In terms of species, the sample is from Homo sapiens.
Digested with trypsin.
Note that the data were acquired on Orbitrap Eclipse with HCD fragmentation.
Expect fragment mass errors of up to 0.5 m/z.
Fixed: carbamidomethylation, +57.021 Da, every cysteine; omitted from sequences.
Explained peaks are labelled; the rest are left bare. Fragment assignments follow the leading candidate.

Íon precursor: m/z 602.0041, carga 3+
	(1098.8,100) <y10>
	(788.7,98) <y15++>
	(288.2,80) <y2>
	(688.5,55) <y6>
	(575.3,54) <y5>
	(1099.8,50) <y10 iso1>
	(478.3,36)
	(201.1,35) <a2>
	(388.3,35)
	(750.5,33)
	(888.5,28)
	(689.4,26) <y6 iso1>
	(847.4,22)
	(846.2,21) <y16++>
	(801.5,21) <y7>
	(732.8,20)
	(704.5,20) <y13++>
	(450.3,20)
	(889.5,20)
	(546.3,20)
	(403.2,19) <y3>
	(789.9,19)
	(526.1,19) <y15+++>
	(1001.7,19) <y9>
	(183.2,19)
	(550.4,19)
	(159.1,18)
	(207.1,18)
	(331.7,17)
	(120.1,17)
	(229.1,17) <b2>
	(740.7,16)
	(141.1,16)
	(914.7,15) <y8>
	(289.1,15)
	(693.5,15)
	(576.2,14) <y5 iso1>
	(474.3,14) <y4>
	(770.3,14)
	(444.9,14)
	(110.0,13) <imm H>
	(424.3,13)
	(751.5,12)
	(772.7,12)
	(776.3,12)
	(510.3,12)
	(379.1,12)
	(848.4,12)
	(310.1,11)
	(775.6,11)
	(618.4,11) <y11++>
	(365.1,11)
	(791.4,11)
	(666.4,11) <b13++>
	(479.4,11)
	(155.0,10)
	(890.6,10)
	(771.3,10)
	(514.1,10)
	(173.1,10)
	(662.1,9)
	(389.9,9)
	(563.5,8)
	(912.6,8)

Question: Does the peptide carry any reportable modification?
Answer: The answer is no.

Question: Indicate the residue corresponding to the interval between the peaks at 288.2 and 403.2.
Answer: A gap of 115.0 fits aspartate (D), residue mass 115.0.

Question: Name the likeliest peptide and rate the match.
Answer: LDPATAHPSLLLTADLR
Confidence: 99%
Also possible: -

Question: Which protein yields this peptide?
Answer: E3 ubiquitin-protein ligase TRIM58 (TRIM58, Q8NG06), residues 295 to 311.

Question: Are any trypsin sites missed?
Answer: Missed cleavages: none.